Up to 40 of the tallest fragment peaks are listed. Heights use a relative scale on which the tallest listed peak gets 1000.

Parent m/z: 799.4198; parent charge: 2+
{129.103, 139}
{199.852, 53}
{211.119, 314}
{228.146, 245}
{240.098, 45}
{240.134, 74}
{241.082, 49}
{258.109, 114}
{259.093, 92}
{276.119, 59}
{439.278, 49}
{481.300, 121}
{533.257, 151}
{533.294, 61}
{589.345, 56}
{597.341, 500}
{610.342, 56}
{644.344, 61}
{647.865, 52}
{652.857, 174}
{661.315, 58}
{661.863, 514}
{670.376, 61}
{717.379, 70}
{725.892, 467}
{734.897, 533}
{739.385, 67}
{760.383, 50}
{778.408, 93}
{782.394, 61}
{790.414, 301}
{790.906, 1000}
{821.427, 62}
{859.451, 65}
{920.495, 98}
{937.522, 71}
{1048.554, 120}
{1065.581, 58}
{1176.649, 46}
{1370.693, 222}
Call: ARPREEVVQKEQE
Conf.: confident, 99%
Modified residues: none
Formula: C66H112N22O24
Precursor mass error: +1.9 ppm
Intensity explained: 80%
Cleavages seen: 10 of 12
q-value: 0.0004
Observed mass: 1596.825 Da
Peak identities: 211.119 (b2-NH3); 228.146 (b2); 258.109 (y2-H2O); 259.093 (y2-NH3); 276.119 (y2); 481.300 (b4); 533.257 (y4); 533.294 (b9++); 597.341 (b10++); 610.342 (b5); 652.857 (b11-H2O++); 661.315 (y5); 661.863 (b11++); 717.379 (b12-NH3++); 725.892 (b12++); 739.385 (b6); 760.383 (y6); 790.414 (p-H2O++); 790.906 (p-NH3++); 821.427 (b7-NH3); 859.451 (y7); 920.495 (b8-NH3); 937.522 (b8); 1048.554 (b9-NH3); 1065.581 (b9); 1176.649 (b10-NH3); 1370.693 (y11)

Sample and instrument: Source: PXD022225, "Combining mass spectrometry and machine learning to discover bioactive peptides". This one is from Mus musculus. Proteolytic digestion was not part of the sample preparation. Tandem mass spectra were obtained by HCD.